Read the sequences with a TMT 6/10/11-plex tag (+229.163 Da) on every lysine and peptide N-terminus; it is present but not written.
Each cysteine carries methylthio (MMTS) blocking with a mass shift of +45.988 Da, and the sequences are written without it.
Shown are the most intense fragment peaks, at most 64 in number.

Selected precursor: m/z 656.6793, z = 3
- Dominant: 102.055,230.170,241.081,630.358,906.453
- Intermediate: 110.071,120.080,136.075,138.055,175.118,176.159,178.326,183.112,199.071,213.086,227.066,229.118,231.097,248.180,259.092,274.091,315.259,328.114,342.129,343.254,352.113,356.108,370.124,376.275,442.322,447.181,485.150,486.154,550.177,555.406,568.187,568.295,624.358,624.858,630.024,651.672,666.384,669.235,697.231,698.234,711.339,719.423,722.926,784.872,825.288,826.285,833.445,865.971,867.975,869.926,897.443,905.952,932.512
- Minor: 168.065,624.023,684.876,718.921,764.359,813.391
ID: LVLCEVFKY(ph)NR (99%)
PTMs: phosphorylation on Y9; Calculated mass: 1967.0180 Da; Intensity explained: 28%; Bond coverage: 7 of 10; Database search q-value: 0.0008; Order not fixed by the main ion series: C4-E5, F7-K8, Y9-N10
Matched peaks: 230.170 (intact tag) | 102.055 (immonium E) | 120.080 (immonium F) | 833.445 (b5) | 343.254 (b1) | 175.118 (y1) | 555.406 (b3) | 624.358 (precursor-H3PO4^3 isotope) | 442.322 (b2) | 719.423 (b8^2 isotope) | 136.075 (immonium Y) | 315.259 (a1) | 568.295 (y6^2) | 932.512 (b6) | 813.391 (y10^2) | 624.023 (precursor-H3PO4^3) | 718.921 (b8^2)

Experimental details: In terms of species, the sample is from Mus musculus. Experimental condition: strain: C57BL/6J; material: quadriceps muscle; extract: TiO2 phosphopeptide enrichment (acetyl-lysine flow-through); sex: female; mixed groups: young, aged, aged + Corylin, pooled reference. Digestion enzyme: trypsin. For these measurements the instrument was Orbitrap Fusion Lumos.